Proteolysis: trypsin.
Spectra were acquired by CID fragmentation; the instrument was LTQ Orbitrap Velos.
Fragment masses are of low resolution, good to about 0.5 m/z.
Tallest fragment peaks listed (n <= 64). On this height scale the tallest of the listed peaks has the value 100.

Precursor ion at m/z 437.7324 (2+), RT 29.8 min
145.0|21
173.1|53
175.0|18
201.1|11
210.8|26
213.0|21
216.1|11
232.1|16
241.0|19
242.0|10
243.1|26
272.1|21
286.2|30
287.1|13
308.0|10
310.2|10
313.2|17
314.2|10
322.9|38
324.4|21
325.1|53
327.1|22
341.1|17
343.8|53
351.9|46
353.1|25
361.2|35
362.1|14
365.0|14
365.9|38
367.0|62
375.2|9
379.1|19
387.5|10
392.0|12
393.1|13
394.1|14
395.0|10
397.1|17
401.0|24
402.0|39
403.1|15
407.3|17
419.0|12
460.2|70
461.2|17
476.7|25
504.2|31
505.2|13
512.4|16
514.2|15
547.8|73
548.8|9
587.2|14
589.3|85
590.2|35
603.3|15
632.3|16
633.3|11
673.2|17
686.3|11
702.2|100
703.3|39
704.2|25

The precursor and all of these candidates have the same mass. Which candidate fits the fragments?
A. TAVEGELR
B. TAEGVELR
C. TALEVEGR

C, sequence TALEVEGR. Counting the matched b and y ions gives 9 for A, 7 for B and 11 for C.

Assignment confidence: firm, 99%
Assigned peaks: 173.1 b(2), 175.0 y(1), 232.1 y(2), 286.2 b(3), 351.9 y(6)^2, 361.2 y(3), 460.2 y(4), 461.2 y(4) isotope, 589.3 y(5), 590.2 y(5) isotope, 702.2 y(6), 703.3 y(6) isotope